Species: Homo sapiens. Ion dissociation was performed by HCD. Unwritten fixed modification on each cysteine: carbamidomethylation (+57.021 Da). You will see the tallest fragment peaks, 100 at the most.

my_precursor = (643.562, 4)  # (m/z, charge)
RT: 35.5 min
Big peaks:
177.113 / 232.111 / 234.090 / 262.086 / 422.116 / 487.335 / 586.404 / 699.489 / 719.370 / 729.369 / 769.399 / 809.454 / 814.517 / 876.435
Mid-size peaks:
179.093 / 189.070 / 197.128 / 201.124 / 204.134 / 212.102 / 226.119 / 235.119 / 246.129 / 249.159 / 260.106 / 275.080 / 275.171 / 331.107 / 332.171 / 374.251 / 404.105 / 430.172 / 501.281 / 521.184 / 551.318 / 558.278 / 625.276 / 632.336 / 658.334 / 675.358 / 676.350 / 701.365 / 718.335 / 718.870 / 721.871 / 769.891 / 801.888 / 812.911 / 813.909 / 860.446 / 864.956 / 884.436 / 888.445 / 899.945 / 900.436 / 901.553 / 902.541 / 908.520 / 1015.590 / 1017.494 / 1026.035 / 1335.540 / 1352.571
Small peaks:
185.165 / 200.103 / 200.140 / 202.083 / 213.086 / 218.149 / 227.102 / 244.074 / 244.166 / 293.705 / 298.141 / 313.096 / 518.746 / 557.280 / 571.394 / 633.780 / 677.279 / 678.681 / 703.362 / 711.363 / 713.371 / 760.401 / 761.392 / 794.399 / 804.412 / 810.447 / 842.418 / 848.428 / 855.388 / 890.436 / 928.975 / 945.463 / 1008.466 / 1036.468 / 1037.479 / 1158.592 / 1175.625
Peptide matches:
1. CTCVPPHPQTAFCNSDLVIRAK (99%)
Elemental formula: C109H175N33O33S3
Calculated monoisotopic mass: 2570.2192 Da
Explained intensity: 36%
Backbone bonds with an ion: 15 of 21
Protein match: Metalloproteinase inhibitor 1 (TIMP1, P01033)
Position in protein: 24-45
Species: Homo sapiens
Peaks accounted for: {"200.140": "y2-18", "201.124": "y2-17", "218.149": "y2", "234.090": "a2", "244.074": "b2-18", "262.086": "b2", "293.705": "y5^2", "332.171": "int. PPH", "374.251": "y3", "404.105": "b3-18", "422.116": "b3", "487.335": "y4", "521.184": "b4", "557.280": "int. PPHPQ", "586.404": "y5", "625.276": "b11^2", "658.334": "int. PPHPQT", "699.489": "y6", "814.517": "y7", "860.446": "y15^2", "901.553": "y8", "928.975": "y16^2", "1015.590": "y9", "1026.035": "y18^2", "1158.592": "y10-17", "1175.625": "y10"}